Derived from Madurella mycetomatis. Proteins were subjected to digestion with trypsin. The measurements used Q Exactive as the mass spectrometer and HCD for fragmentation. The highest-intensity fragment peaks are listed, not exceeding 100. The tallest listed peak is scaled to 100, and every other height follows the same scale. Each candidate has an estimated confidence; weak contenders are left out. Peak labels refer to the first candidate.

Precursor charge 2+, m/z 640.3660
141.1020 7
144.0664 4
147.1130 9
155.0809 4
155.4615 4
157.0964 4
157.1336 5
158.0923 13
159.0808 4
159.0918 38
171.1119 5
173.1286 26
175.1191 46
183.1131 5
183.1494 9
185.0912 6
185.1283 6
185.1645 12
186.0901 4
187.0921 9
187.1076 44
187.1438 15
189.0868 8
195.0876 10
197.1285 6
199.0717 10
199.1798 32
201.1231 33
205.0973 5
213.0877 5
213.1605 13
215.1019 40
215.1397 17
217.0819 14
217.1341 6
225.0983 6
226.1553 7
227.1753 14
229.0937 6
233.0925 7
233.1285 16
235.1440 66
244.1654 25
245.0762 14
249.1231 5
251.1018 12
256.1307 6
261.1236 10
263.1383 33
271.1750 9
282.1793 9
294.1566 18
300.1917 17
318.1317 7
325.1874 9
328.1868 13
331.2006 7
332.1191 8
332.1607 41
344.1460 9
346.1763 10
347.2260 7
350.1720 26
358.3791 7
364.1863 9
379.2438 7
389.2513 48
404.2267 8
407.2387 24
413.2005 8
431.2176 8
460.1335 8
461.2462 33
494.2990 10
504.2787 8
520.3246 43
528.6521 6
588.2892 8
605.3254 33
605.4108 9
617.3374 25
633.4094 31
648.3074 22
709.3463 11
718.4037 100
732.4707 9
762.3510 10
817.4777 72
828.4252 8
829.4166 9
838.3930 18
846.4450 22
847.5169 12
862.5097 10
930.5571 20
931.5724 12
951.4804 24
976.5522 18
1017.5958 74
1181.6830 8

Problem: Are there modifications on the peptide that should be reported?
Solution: No, none to report.

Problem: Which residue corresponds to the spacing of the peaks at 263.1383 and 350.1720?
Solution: The gap is 87.0337, which matches serine (S), residue mass 87.0320.

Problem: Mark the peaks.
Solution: y1 = 175.1191, y3 = 389.2513, y4 = 504.2787, y5 = 605.3254, y6 = 718.4037, y7 = 817.4777, y8 = 930.5571, y9 = 1017.5958, b2 = 263.1383, b3 = 350.1720, y1-NH3 = 158.0923, y2-NH3 = 271.1750, b3-H2O = 332.1607, a2 = 235.1440, int. SLV-H2O = 282.1793, int. SLV = 300.1917, int. TDT = 318.1317, int. YSL-H2O = 346.1763, int. YSL = 364.1863

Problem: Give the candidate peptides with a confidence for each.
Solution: VYSLVLTDTIR
Match confidence: 99%

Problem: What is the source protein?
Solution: FACT complex subunit (MMYC01_203260, A0A175W684), residues 410 to 420.